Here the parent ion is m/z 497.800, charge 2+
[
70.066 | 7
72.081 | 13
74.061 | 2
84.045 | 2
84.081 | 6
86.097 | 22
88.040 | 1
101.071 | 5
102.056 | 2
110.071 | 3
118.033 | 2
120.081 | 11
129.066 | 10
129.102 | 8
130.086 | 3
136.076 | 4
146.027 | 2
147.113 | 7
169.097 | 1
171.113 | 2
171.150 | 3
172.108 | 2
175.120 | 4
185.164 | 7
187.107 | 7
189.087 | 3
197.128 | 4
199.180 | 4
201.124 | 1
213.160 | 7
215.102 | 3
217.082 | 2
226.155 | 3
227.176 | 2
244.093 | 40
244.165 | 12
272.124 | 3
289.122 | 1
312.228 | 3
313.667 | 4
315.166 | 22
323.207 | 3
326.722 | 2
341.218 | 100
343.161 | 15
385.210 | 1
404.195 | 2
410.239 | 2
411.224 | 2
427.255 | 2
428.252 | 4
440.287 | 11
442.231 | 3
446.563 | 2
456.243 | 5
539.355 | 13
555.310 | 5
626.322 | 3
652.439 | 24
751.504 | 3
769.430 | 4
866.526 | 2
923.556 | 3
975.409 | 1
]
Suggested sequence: AGDVIVVPPK - very high
Mods: none
Backbone bonds with an ion: 9 of 9
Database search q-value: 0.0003
Neutral mass: 993.585 Da
Ion assignments:
[
70.066 | 7 (imm(P))
72.081 | 13 (imm(V))
74.061 | 2 (?)
84.045 | 2 (?)
84.081 | 6 (imm(K-17))
86.097 | 22 (imm(L/I))
88.040 | 1 (imm(D))
101.071 | 5 (a2)
102.056 | 2 (?)
110.071 | 3 (?)
118.033 | 2 (?)
120.081 | 11 (?)
129.066 | 10 (b2)
129.102 | 8 (y1-18)
130.086 | 3 (y1-17)
136.076 | 4 (?)
146.027 | 2 (?)
147.113 | 7 (y1)
169.097 | 1 (?)
171.113 | 2 (?)
171.150 | 3 (?)
172.108 | 2 (?)
175.120 | 4 (?)
185.164 | 7 (int. VI-28)
187.107 | 7 (int. DV-28)
189.087 | 3 (?)
197.128 | 4 (int. VP)
199.180 | 4 (?)
201.124 | 1 (?)
213.160 | 7 (int. VI)
215.102 | 3 (int. DV)
217.082 | 2 (?)
226.155 | 3 (y2-18)
227.176 | 2 (?)
244.093 | 40 (b3)
244.165 | 12 (y2)
272.124 | 3 (int. GDV)
289.122 | 1 (?)
312.228 | 3 (int. VIV)
313.667 | 4 (?)
315.166 | 22 (a4)
323.207 | 3 (y3-18)
326.722 | 2 (y6^2+)
341.218 | 100 (y3)
343.161 | 15 (b4)
385.210 | 1 (int. GDVI)
404.195 | 2 (?)
410.239 | 2 (?)
411.224 | 2 (?)
427.255 | 2 (int. DVIV)
428.252 | 4 (a5)
440.287 | 11 (y4)
442.231 | 3 (?)
446.563 | 2 (?)
456.243 | 5 (b5)
539.355 | 13 (y5)
555.310 | 5 (b6)
626.322 | 3 (?)
652.439 | 24 (y6)
751.504 | 3 (y7)
769.430 | 4 (?)
866.526 | 2 (y8)
923.556 | 3 (y9)
975.409 | 1 (?)
]

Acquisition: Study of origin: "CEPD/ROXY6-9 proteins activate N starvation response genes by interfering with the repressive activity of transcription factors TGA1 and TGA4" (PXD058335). Biological source: Arabidopsis thaliana. The sample: strain: Col-0; material: root; treatment: biotin 150 µM, 1 h; extract: streptavidin pull-down of biotinylated proteins. Peptides were produced with trypsin as the protease. Instrument = Q Exactive HF. Charge deconvolution was applied to those fragments whose charge was readable.